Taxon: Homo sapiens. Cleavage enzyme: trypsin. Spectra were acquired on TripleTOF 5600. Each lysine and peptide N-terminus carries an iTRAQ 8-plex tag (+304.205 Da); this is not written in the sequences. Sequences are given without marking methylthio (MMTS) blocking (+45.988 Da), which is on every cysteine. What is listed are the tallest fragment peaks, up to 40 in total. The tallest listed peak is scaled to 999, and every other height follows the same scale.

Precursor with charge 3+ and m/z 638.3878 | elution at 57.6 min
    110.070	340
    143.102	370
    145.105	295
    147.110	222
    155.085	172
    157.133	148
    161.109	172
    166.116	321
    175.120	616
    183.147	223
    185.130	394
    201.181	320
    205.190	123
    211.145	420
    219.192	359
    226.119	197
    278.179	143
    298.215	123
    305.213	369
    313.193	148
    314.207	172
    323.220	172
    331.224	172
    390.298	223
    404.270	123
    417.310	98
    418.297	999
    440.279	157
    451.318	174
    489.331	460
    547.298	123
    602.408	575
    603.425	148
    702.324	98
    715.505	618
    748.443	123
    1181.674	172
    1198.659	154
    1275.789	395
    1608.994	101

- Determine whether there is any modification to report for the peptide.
  No.

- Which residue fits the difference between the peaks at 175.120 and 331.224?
  The spacing of 156.104 matches arginine (R), whose residue mass is 156.101.

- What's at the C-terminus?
  Arginine [R].

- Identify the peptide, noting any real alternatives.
  IALLPLLQAETDRR
Confidence: 99%

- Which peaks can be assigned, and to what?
  157.133 int(AL-CO) | 166.116 y2 2+ | 175.120 y1 | 185.130 int(AL) | 211.145 int(LP) | 298.215 int(ALL) | 305.213 tag ion | 331.224 y2 | 390.298 a1 | 418.297 b1 | 489.331 b2 | 547.298 y4 | 602.408 b3 | 715.505 b4 | 748.443 y13 2+ | 1198.659 y10

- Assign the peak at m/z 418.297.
  The ion observed at m/z 418.297 is b1. It represents the first residue (I), charge 1+.

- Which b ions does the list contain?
  b1, b2, b3 and b4.

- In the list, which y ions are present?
  y1, y2, y4, y10 and y13.